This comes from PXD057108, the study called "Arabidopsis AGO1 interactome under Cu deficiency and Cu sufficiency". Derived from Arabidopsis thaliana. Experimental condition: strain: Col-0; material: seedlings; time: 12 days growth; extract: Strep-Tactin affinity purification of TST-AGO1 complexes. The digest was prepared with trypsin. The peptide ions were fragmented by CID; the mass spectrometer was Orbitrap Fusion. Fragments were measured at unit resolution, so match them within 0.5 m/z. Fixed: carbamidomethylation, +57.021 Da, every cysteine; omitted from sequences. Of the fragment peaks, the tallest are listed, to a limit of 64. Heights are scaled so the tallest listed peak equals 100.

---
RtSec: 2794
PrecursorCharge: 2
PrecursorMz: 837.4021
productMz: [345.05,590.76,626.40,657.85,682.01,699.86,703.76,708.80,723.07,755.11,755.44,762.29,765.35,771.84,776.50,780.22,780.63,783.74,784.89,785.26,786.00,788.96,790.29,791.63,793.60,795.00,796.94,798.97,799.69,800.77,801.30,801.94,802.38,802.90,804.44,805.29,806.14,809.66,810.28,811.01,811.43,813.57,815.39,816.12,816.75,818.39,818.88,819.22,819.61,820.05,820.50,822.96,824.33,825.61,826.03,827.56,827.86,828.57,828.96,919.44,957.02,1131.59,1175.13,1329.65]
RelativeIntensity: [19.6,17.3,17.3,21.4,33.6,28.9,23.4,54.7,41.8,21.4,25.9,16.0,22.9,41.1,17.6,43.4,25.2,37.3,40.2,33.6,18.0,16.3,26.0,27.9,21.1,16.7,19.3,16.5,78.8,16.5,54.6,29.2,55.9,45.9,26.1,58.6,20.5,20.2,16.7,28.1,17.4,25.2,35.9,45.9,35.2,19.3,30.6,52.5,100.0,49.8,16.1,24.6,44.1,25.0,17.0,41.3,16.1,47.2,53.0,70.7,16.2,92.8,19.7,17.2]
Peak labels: {"919.44": "y8", "1131.59": "y10", "1329.65": "y12", "345.05": "b3", "755.44": "b7", "804.44": "y7-18", "828.57": "parent-18(2+)"}
Match: CPSPTPDPNAVLYSR
Match confidence: highly likely, 90%
Elemental formula: C72H112N20O24S; Precursor mass error: +1.0 ppm; Backbone bonds with an ion: 3 of 14; Neutral mass: 1672.790 Da; Order not fixed by the main ion series: C1-S3, P4-T5, P6-D7, P8-R15